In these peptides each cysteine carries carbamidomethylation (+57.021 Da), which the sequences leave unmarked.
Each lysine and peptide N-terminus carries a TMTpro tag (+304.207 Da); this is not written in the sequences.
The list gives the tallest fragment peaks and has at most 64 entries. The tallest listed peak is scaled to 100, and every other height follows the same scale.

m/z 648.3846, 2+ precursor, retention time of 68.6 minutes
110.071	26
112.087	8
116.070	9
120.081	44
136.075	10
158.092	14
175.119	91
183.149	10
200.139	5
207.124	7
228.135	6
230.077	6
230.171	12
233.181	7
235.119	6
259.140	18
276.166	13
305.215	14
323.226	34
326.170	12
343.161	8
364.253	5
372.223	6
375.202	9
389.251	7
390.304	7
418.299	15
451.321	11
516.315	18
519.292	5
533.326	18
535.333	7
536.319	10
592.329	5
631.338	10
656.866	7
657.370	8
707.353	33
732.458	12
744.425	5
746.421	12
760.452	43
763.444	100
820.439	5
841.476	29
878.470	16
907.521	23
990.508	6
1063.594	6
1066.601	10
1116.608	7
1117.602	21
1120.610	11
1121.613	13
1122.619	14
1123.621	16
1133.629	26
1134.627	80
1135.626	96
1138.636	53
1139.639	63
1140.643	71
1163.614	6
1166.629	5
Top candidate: LDNIFLTR
Probability correct: 0.99
Chemical formula: C53[13C]7H99N13[15N]2O16
Error: -1.8 ppm
Intensity explained: 38%
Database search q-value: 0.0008
Protein: Zinc phosphodiesterase ELAC protein 2 (ELAC2, Q9BQ52)
Protein positions: 105-112
Species: Homo sapiens
Measured neutral mass: 1294.755 Da
Order not fixed by the main ion series: N3-I4
Peak identities: 175.12 y1 +R, 276.17 y2 +T, 389.25 y3 +L, 536.32 y4 +F, 763.44 y6 +NI, 878.47 y7 +D, 418.30 b1 +L, 533.33 b2 +D, 760.45 b4 +NI, 907.52 b5 +F, 158.09 y1-NH3, 259.14 y2-NH3, 372.22 y3-NH3, 519.29 y4-NH3, 746.42 y6-NH3, 390.30 a1, 732.46 a4, 343.16 internal DNI, 375.20 internal NIF, 112.09 Imm-R-NH3, 120.08 Imm-F, 305.22 whole tag

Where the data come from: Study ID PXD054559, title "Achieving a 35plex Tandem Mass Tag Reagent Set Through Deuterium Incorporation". Sample: Homo sapiens. Cell lysis in 8 M urea/EPPS, reduction (TCEP), alkylation (iodoacetamide), chloroform-methanol precipitation, Lys-C/trypsin digestion, TMTpro/TMTproD labelling with bridge channel, pooling, Sep-Pak desalting; Orbitrap Exploris 480 / Eclipse LC-MS/MS. Experimental condition: material: cells. The proteins underwent trypsin digestion. Fragmented using HCD.